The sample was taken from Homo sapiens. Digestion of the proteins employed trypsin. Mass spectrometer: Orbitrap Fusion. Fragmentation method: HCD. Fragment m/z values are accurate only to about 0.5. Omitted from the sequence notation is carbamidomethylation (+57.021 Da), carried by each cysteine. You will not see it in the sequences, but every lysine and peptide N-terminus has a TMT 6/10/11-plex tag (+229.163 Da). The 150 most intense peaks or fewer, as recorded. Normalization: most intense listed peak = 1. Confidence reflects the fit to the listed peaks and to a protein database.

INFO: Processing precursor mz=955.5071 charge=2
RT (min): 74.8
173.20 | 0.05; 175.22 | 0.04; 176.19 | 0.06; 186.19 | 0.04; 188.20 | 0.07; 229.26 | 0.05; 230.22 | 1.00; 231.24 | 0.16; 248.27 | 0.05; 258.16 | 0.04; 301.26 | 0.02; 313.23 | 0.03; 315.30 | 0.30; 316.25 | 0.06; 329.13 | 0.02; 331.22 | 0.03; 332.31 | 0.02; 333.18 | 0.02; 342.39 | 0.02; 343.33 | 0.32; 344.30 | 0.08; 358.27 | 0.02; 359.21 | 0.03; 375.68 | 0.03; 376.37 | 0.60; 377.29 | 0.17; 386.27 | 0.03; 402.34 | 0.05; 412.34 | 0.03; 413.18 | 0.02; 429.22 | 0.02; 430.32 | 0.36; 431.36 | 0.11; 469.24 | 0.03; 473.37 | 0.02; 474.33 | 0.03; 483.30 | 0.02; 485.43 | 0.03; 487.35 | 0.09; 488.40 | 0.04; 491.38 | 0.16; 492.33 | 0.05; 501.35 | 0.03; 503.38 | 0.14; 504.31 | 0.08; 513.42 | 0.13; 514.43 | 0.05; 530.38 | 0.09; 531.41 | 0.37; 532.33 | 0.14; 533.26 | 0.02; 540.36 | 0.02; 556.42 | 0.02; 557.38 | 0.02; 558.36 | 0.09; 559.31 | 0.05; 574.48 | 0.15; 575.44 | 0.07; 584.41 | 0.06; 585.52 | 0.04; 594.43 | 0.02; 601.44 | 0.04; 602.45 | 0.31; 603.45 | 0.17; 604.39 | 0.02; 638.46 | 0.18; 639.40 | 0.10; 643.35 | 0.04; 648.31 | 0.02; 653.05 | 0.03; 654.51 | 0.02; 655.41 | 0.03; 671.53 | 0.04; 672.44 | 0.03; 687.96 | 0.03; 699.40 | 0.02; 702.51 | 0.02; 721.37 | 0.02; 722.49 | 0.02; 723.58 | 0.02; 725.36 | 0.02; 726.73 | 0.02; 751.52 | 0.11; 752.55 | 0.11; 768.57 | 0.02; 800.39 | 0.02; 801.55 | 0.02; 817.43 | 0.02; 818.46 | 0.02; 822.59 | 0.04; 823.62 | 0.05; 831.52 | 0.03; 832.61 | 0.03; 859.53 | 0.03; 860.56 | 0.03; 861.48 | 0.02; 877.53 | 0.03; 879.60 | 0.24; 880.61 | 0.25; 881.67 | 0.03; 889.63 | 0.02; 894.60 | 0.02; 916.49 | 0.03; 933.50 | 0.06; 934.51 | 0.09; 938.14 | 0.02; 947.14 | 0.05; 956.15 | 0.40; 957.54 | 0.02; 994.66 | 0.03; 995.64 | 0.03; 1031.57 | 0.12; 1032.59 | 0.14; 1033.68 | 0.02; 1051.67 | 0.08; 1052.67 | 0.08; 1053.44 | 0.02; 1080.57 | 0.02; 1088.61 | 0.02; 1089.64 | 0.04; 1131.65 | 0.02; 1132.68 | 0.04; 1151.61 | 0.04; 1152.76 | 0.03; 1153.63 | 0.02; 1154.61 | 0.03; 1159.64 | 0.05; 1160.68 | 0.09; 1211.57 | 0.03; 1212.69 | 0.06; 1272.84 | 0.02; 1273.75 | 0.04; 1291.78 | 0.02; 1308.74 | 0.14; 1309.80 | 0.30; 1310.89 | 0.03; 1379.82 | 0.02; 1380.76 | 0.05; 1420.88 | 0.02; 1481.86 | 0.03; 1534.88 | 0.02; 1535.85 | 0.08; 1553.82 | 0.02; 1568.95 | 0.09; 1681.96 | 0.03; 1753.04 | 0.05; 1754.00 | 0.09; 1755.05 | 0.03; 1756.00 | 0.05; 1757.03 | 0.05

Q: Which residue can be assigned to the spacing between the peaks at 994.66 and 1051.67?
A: The peaks are 57.01 apart, matching glycine (G) with residue mass 57.02.

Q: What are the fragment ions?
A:
| m/z | ion |
|---|---|
| 376.37 | y1 |
| 491.38 | y2 |
| 638.46 | y3 |
| 751.52 | y4 |
| 822.59 | y5 |
| 879.60 | y6 |
| 994.66 | y7 |
| 1051.67 | y8 |
| 1211.57 | y9 |
| 1308.74 | y10 |
| 1379.82 | y11 |
| 343.33 | b1 |
| 430.32 | b2 |
| 531.41 | b3 |
| 602.45 | b4 |
| 859.53 | b6 |
| 916.49 | b7 |
| 1031.57 | b8 |
| 1088.61 | b9 |
| 1159.64 | b10 |
| 1272.84 | b11 |
| 1534.88 | b13 |
| 474.33 | y2-NH3 |
| 1291.78 | y10-NH3 |
| 412.34 | b2-H2O |
| 513.42 | b3-H2O |
| 584.41 | b4-H2O |
| 315.30 | a1 |
| 402.34 | a2 |
| 503.38 | a3 |
| 574.48 | a4 |
| 671.53 | a5 |
| 831.52 | a6 |
| 1131.65 | a10 |
| 377.29 | y1 M+1 |
| 431.36 | b2 M+1 |
| 492.33 | y2 M+1 |
| 514.43 | b3-H2O M+1 |
| 532.33 | b3 M+1 |

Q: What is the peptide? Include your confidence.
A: ISTAPCGDGALFDK (confident)

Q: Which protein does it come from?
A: Double-stranded RNA-specific adenosine deaminase (ADAR, P55265), residues 961 to 974.

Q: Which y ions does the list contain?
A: y1, y2, y3, y4, y5, y6, y7, y8, y9, y10 and y11.

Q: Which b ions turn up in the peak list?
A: b1, b2, b3, b4, b6, b7, b8, b9, b10, b11 and b13.

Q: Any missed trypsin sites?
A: None present.